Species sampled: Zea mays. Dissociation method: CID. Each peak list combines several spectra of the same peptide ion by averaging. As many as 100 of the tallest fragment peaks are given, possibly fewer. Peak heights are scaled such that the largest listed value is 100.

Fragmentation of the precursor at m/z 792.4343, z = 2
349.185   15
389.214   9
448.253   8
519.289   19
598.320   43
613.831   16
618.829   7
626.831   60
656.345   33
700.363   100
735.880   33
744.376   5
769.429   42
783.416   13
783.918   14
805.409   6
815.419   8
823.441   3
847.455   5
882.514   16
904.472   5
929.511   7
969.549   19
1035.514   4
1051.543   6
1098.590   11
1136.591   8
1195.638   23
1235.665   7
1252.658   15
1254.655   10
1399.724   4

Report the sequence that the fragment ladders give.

Precursor neutral mass is 1582.854 Da (m/z 792.4343, charge state 2+).

For the y series, read from the C-terminus and start from water plus a proton (19.018):
y 349.185: +330.167 = a gap, not read here
y 448.253: +99.068 = V
y 519.289: +71.036 = A
y 656.345: +137.056 = H
y 769.429: +113.084 = L/I
y 882.514: +113.085 = L/I
y 969.549: +87.035 = S
y 1098.590: +129.041 = E
y 1195.638: +97.048 = P
y 1252.658: +57.020 = G
y 1399.724: +147.066 = F
Taking the last y ion from MH+ leaves 184.14 = perhaps A + L/I (order unknown)

b ladder, read from the N-terminal end, beginning with a proton (1.007):
b 389.214: +388.207 = a gap, not read here
b 815.419: +426.205 = a gap, not read here
b 1136.591: +321.172 = a gap, not read here
b 1235.665: +99.074 = V
Gap from the last b ion to MH+ - H2O: 330.19 = a gap, not read here

So far the sequence reads {184.14}FGPESLLHAV{330.167}, with masses in place of the unread parts. L = Leu or Ile.

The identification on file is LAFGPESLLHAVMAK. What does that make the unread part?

LA accounts for the 184.14 gap (calc. 184.121).
MAK accounts for the 330.167 gap (calc. 330.173).
Peptide mass: 1582.854 Da (calculated).

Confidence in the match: 99%
Assignments: 349.185 (y3); 389.214 (b4); 448.253 (y4); 519.289 (y5); 598.320 (y11 2+); 626.831 (y12 2+); 656.345 (y6); 700.363 (y13 2+); 735.880 (y14 2+); 769.429 (y7); 783.416 (precursor-H2O 2+); 783.918 (precursor-NH3 2+); 815.419 (b8); 882.514 (y8); 969.549 (y9); 1098.590 (y10); 1136.591 (b11); 1195.638 (y11); 1235.665 (b12); 1252.658 (y12); 1399.724 (y13)